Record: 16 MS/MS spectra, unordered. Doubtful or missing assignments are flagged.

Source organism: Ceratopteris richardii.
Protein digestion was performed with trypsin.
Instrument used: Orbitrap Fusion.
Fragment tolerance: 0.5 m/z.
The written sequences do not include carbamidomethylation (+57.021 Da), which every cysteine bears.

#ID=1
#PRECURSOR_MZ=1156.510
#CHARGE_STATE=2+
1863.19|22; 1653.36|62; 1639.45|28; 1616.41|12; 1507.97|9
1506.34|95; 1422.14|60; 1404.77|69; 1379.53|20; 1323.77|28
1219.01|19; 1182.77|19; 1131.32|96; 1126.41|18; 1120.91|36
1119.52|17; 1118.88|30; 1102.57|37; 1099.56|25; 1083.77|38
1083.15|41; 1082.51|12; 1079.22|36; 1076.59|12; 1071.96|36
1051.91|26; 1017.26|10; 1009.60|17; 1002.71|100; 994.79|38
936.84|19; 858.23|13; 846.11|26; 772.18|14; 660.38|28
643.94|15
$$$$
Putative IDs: unassigned

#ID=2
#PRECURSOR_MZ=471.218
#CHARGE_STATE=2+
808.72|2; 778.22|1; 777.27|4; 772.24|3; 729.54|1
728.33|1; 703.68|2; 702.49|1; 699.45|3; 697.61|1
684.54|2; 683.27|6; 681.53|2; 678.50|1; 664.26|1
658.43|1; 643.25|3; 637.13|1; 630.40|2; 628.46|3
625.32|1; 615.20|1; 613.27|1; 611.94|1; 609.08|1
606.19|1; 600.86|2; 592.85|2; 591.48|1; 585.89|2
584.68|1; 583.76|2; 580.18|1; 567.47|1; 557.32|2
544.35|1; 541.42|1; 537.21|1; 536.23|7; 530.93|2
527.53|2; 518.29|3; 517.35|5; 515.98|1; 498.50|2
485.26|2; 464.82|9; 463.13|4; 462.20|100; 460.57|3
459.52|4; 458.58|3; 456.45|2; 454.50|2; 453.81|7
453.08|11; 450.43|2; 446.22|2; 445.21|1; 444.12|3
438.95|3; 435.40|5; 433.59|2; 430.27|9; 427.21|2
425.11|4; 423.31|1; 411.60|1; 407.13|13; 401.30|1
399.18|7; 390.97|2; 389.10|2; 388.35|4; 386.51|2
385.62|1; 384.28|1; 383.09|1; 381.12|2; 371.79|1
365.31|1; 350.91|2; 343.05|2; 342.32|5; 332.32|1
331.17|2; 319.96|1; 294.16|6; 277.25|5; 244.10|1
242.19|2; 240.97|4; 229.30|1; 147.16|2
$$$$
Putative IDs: unassigned

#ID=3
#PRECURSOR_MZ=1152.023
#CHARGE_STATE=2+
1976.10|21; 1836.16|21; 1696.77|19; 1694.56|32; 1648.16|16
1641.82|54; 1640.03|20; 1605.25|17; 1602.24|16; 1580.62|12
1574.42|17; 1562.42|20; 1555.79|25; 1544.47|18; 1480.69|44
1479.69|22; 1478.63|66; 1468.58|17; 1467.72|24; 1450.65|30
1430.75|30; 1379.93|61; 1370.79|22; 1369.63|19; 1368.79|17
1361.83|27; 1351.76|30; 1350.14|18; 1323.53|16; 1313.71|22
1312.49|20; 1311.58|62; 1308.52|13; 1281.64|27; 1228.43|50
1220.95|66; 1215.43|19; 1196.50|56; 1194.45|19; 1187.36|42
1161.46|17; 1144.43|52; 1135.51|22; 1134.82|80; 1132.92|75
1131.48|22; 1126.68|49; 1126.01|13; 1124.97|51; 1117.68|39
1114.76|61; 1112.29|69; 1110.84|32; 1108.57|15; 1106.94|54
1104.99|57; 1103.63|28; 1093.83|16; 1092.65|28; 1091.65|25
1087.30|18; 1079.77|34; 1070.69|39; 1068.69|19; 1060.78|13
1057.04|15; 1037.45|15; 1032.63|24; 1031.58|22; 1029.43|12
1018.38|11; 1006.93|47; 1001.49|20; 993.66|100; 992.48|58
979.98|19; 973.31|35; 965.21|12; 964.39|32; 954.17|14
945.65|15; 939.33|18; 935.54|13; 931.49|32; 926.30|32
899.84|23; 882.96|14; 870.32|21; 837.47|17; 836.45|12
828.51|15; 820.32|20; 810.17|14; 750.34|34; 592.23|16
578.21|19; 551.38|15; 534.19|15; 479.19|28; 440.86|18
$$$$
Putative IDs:
- TSDDMLYVASEVGVLNMDESK [0.90]
Explained intensity: 11% | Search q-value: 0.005 | Organism: Ceratopteris richardii
Annotation: b12 (1311.58) | y9 (992.48) | b16 (1694.56) | y10 (1091.65) | b14 (1467.72) | b12 isotope (1312.49) | b11-H2O (1194.45) | b13 (1368.79) | b14 isotope (1468.58) | y5-NH3 (592.23) | y8 (935.54) | y7 (836.45) | b15 (1580.62)

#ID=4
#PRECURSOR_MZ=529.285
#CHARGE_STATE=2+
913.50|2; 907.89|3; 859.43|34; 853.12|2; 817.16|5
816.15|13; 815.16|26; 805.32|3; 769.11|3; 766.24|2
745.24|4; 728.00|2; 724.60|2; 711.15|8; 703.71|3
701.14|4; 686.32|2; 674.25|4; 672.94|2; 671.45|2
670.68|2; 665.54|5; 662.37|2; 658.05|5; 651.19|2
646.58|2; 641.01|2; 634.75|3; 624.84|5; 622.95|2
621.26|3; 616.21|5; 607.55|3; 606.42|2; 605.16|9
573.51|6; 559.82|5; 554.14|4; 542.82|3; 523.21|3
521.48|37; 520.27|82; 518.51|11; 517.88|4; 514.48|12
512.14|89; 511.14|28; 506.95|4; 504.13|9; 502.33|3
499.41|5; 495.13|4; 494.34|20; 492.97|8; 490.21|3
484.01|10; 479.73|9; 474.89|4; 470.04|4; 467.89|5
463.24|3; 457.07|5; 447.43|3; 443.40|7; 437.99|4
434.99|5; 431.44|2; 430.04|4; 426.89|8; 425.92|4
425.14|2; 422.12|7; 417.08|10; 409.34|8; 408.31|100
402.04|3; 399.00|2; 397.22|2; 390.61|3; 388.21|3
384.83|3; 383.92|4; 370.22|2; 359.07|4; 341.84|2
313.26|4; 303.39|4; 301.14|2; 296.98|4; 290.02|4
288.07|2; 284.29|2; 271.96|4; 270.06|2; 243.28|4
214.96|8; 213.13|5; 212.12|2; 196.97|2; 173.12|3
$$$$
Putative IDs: unassigned

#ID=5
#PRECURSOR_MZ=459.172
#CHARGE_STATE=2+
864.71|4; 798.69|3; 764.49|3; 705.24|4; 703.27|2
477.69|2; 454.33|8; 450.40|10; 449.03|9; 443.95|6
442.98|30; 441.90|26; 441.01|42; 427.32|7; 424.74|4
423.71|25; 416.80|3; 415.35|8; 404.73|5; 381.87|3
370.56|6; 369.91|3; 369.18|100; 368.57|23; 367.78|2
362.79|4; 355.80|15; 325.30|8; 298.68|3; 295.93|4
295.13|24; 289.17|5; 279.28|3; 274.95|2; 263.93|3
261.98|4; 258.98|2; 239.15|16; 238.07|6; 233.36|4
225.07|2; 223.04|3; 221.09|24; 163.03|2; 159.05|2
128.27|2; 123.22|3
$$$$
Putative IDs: unidentified

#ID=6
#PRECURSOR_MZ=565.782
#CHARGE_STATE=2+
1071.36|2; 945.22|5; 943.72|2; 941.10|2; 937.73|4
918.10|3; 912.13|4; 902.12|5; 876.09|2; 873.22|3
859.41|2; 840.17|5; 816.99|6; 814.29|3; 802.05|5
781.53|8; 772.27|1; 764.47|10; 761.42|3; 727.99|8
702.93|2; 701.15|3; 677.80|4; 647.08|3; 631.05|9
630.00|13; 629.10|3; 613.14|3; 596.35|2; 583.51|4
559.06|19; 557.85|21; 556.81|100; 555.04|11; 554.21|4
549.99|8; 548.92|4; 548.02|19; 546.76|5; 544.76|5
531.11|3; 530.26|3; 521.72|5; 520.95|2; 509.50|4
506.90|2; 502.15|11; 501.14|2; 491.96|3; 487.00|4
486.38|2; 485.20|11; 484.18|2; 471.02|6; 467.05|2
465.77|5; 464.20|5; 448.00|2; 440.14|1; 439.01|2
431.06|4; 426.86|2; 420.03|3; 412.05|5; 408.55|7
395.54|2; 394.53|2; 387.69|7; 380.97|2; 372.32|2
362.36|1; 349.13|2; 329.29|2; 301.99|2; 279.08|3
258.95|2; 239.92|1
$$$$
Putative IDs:
- QEATAAGGNVGR [0.75]
Annotation: precursor-H2O++ (556.81) | y7 (630.00) | b6-NH3 (555.04) | y5 (502.15) | y5-NH3 (485.20) | b4-H2O (412.05) | y9 (802.05) | b7 (629.10) | y10 (873.22) | y8 (701.15) | y7-NH3 (613.14) | y5-NH3 isotope (486.38)

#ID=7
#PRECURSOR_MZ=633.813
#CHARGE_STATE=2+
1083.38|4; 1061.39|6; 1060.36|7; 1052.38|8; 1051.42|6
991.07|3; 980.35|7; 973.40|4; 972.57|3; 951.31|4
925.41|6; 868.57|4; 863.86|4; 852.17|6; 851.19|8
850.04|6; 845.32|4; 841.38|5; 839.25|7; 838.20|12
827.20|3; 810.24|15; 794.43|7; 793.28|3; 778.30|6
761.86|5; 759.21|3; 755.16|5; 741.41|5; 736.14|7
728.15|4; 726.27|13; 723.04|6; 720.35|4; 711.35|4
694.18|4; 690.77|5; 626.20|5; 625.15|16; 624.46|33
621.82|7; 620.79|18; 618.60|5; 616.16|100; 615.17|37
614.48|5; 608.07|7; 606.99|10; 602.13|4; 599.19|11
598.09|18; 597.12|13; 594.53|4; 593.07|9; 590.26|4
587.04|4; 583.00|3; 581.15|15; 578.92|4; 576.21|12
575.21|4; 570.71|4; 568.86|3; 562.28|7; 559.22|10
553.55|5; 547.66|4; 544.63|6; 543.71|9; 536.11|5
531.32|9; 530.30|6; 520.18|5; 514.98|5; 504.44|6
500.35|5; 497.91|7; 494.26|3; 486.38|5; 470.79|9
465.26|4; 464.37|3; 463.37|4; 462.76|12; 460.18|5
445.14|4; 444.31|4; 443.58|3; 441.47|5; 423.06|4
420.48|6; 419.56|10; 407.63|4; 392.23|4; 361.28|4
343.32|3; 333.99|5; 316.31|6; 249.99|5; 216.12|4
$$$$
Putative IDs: unknown

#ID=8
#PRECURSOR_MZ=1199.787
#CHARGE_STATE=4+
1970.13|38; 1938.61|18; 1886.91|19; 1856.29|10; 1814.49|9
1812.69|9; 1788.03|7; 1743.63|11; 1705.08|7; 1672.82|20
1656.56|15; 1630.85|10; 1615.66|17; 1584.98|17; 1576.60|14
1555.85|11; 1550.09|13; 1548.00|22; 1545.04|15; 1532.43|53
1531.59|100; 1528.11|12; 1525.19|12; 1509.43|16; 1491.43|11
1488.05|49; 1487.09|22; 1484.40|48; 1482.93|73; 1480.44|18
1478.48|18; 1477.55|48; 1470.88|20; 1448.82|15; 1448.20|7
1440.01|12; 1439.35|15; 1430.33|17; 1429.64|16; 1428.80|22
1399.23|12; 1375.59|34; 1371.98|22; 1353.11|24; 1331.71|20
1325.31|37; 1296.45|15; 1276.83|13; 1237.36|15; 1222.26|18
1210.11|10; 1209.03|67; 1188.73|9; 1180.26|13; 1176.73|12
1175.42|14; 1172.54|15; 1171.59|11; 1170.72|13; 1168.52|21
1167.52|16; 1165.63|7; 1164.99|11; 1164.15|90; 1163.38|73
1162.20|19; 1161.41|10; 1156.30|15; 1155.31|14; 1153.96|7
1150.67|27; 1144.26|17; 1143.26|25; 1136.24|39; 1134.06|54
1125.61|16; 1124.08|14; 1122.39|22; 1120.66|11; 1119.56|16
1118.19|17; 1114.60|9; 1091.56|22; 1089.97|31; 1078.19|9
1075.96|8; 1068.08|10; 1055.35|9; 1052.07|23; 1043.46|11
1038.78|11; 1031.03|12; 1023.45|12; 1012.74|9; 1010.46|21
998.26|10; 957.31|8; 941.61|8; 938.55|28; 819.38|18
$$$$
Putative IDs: unassigned

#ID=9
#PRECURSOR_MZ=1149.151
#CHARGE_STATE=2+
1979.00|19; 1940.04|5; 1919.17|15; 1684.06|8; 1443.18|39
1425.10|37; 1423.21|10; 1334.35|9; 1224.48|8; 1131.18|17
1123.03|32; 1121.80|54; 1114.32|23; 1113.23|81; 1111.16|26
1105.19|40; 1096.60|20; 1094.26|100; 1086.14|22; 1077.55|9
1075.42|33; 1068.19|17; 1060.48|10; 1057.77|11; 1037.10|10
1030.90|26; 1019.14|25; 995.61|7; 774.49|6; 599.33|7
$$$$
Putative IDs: no reliable match

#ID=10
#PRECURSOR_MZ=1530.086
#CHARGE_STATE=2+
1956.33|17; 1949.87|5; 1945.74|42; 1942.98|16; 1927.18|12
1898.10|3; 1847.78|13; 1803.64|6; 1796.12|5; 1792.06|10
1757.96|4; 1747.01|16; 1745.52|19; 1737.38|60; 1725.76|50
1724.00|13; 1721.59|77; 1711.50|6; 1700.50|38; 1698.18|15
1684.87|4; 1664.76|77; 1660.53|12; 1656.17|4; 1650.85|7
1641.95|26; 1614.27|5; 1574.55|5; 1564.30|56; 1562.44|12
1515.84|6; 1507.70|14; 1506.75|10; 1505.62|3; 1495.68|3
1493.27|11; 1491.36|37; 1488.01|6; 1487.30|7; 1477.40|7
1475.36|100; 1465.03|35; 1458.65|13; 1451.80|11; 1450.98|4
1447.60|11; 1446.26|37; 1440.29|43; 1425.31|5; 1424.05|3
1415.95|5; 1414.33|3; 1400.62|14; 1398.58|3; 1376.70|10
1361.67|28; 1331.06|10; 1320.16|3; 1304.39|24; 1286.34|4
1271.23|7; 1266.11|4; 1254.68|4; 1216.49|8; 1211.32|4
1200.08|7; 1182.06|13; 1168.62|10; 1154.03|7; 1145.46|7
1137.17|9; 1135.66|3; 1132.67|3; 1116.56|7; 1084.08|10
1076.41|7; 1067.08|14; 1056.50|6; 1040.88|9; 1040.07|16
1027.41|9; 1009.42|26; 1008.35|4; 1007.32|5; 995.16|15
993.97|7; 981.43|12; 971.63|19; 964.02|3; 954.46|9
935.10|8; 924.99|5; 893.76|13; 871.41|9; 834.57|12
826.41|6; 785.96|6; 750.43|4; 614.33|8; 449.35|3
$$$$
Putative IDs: unassigned

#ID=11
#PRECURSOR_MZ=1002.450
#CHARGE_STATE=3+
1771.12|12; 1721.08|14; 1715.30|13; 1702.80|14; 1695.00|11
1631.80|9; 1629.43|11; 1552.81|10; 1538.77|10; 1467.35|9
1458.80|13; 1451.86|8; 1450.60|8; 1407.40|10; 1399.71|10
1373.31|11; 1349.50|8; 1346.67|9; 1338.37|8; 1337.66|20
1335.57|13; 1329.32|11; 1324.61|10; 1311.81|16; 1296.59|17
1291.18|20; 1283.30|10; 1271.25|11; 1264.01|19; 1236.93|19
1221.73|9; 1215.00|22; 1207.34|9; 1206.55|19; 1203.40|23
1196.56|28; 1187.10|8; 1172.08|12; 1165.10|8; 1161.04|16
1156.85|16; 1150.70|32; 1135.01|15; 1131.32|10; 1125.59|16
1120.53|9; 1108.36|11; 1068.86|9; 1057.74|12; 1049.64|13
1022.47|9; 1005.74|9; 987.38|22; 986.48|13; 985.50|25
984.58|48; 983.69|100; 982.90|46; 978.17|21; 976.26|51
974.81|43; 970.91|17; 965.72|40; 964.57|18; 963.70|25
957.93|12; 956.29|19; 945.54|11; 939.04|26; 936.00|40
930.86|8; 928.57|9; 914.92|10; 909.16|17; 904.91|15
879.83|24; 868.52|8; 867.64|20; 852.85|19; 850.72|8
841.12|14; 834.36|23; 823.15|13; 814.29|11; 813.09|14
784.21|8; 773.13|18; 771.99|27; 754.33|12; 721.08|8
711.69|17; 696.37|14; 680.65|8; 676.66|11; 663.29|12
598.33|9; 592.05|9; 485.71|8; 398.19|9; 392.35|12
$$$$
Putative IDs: no peptide assigned

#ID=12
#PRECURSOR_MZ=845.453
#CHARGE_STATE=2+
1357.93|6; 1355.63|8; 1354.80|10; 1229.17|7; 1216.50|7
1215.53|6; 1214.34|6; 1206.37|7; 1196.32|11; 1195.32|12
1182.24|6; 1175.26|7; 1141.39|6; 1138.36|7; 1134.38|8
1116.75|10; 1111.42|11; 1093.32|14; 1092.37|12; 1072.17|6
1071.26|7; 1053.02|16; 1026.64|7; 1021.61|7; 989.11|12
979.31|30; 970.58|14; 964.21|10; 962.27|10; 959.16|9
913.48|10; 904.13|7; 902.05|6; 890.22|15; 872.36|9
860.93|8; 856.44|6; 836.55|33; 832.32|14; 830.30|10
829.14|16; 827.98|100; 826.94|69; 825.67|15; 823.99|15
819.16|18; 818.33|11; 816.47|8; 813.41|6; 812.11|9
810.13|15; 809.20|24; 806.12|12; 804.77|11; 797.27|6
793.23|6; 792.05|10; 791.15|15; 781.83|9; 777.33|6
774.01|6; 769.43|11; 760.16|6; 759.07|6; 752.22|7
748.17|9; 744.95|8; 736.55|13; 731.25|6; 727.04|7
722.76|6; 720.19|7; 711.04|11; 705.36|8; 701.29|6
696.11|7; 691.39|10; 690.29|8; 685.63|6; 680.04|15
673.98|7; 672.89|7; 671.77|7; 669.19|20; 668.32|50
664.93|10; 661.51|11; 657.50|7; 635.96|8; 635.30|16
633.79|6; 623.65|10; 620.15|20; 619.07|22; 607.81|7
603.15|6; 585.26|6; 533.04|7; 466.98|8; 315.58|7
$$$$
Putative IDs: no confident match

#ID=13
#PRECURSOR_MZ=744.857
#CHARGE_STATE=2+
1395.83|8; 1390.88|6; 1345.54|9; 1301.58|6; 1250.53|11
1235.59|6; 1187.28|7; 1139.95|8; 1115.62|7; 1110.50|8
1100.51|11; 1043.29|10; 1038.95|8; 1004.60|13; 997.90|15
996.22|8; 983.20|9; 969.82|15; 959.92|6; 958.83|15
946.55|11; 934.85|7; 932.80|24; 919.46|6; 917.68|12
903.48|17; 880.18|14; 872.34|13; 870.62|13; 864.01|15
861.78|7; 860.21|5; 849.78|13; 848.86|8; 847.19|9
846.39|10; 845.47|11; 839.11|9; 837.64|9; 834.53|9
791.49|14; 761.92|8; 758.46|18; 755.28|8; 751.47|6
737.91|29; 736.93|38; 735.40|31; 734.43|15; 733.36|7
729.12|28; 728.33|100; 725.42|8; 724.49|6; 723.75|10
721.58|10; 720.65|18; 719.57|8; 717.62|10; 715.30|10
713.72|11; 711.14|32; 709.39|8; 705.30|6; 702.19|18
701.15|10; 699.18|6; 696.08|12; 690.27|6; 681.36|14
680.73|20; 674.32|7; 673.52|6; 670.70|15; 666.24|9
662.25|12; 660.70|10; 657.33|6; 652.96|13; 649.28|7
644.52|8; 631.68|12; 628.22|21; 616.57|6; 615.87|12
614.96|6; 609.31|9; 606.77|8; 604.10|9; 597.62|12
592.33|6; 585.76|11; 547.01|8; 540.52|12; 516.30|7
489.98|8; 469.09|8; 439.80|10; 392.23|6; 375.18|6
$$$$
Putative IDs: no reliable match

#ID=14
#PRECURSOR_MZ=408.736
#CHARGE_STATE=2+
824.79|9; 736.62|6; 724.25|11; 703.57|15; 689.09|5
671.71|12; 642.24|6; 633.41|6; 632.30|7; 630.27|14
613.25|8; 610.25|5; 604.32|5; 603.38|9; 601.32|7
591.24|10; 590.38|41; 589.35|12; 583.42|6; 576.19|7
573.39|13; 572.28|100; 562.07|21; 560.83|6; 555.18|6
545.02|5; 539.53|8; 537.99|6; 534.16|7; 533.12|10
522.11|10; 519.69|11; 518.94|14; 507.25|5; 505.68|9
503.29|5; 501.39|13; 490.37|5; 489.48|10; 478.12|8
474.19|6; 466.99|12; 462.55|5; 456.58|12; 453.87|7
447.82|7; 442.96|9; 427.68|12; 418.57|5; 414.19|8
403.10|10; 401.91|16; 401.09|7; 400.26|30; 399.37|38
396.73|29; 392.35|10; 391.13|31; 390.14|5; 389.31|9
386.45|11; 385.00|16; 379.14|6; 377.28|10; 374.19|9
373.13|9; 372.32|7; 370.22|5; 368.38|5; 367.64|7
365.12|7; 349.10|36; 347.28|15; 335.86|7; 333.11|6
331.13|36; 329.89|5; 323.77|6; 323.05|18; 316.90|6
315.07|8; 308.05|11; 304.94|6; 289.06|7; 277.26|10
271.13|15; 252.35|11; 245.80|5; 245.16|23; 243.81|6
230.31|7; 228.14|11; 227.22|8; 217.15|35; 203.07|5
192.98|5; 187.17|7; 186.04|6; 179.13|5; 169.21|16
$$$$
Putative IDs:
- LMASAVPK [0.85]
Explained intensity: 20% | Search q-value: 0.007 | Organism: Ceratopteris richardii
Annotation: y6 (572.28) | precursor-H2O++ (399.37) | a2 (217.15) | b2 (245.16) | y7 (703.57) | y5 (501.39) | b2-H2O or y2-NH3 (227.22)

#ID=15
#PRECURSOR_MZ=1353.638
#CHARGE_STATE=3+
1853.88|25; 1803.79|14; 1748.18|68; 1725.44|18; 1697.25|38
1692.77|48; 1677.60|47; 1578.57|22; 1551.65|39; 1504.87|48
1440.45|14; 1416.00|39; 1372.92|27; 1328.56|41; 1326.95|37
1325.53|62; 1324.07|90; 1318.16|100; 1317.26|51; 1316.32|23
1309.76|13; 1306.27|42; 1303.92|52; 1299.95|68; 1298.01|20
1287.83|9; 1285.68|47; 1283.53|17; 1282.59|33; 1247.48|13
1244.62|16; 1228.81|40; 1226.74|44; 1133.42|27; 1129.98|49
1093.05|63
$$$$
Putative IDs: no peptide assigned

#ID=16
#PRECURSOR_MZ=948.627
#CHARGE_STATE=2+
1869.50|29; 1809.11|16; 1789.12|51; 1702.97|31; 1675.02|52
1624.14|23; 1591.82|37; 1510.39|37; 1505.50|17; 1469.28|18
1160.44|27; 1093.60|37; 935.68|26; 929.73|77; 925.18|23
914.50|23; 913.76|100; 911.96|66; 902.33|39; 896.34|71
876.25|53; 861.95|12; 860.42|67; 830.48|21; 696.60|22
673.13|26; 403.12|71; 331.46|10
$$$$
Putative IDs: no reliable match